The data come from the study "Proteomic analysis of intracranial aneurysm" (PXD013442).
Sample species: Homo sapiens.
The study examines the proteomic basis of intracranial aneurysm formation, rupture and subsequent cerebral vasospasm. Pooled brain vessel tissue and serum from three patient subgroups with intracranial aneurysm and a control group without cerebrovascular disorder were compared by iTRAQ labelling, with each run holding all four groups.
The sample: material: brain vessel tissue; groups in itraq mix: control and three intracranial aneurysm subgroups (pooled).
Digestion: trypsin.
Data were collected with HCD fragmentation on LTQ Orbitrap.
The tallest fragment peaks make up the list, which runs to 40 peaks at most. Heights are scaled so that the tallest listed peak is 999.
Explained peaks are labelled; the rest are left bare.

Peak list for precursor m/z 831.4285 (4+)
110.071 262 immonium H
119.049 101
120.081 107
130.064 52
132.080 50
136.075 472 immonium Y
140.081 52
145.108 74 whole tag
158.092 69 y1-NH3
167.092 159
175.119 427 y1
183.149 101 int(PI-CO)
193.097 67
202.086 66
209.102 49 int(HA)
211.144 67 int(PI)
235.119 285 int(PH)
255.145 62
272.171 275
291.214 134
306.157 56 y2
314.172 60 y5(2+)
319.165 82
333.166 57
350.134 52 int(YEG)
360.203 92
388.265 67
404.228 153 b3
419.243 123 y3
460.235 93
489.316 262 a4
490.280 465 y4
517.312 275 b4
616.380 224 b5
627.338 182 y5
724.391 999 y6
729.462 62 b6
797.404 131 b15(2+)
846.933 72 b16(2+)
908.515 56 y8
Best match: (+144.10)-TTGIVLD(-18.01)SGDGVTHNVPIYEGYALPHAIMR
ID confidence: speculative, 15%
Runners-up: (+144.10)-TTGIVLDSGD(-18.01)GVTHNVPIYEGYALPHAIMR, speculative, 15%; (+144.10)-TTGIVLDS(-18.01)GDGVTHNVPIYEGYALPHAIMR, speculative, 5%; anything else, fair, 65%
Same sequence; the site is what is uncertain.